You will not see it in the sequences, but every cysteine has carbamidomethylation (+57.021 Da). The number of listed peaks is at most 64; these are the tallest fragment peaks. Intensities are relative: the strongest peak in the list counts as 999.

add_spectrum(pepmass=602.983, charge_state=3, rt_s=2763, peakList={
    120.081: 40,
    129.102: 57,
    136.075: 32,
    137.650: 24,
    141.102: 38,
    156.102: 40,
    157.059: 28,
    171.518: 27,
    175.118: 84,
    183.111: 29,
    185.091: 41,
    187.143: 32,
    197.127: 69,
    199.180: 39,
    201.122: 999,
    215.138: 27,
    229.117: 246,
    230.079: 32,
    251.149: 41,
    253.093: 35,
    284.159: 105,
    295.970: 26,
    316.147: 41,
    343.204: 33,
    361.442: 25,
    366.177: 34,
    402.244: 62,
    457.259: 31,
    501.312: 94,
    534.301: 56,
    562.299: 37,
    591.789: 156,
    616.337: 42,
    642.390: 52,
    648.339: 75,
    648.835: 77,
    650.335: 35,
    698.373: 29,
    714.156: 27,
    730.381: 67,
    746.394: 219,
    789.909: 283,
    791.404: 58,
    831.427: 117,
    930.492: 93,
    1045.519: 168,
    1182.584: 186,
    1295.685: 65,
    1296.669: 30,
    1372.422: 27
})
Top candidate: DISPVLHDVTNDVNLR [confident, 99%]
Monoisotopic mass: 1805.9272 Da | Share of listed intensity explained: 78% | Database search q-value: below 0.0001 | Species: Caenorhabditis elegans | Residues the ladder does not order: D1-I2, P4-V5, N14-L15
Interpreted peaks: y1 = 175.118 | int. SP = 185.091 | int. PV = 197.127 | a2 = 201.122 | b2 = 229.117 | int. LH = 251.149 | int. HD = 253.093 | int. SPV = 284.159 | b3 = 316.147 | int. LHD = 366.177 | y3 = 402.244 | y4 = 501.312 | int. PVLHD = 562.299 | y10^2 = 591.789 | y5 = 616.337 | y11^2 = 648.339 | y11^2 isotope = 648.835 | y6 = 730.381 | y13^2 = 746.394 | y14^2 = 789.909 | y7 = 831.427 | y8 = 930.492 | y9 = 1045.519 | y10 = 1182.584

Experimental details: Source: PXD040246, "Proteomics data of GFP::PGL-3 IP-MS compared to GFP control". Biological source: Caenorhabditis elegans. The sample: material: embryos; treatment: heat stress (26 °C); extract: GFP-Trap immunoprecipitation. Proteins were proteolysed with trypsin. Acquisition: HCD on Orbitrap Exploris 480.